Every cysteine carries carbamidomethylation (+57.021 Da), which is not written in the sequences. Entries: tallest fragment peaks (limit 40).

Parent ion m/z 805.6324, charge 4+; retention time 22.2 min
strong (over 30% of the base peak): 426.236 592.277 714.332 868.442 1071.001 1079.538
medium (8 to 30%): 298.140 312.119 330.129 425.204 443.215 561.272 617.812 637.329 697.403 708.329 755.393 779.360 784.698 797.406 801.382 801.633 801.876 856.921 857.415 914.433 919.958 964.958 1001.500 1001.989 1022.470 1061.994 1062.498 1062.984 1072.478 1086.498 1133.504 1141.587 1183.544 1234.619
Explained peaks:
mz,ion
697.40,y6
1141.59,y10
856.92,y15++
914.43,y16++
964.96,y17++
1022.47,y18++
1071.00,y19++
714.33,y19+++
784.70,y21+++
330.13,b3
443.22,b4
797.41,b7
868.44,b8
1079.54,b10
1061.99,y19-H2O++
312.12,b3-H2O
425.20,b4-H2O
801.38,p-NH3++++
298.14,int(PEA)
426.24,int(KPEA)
801.63,p-NH3++++ iso1
857.42,y15++ iso1
1062.50,y19-H2O++ iso1
Potential peptides:
1) [Acetyl]-ADTLKPEAPNPDTDAYAHESELDAHLQTK (prob. 0.90)
Modifications: acetylation on the N-terminus
Mass error: +0.0 ppm
Explained intensity: 67%
Bonds covered: 11 of 28
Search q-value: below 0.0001
Taxon: Myxococcus xanthus
Residues the ladder does not order: A1-T3, K5-E7, P9-N10, A15-E19, S20-D23, A24-K29

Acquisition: Species: Myxococcus xanthus DK 1622. Sample details: strain: DK1622 background; material: cells. Protein digestion was performed with trypsin. These are HCD spectra acquired on Orbitrap Exploris 480.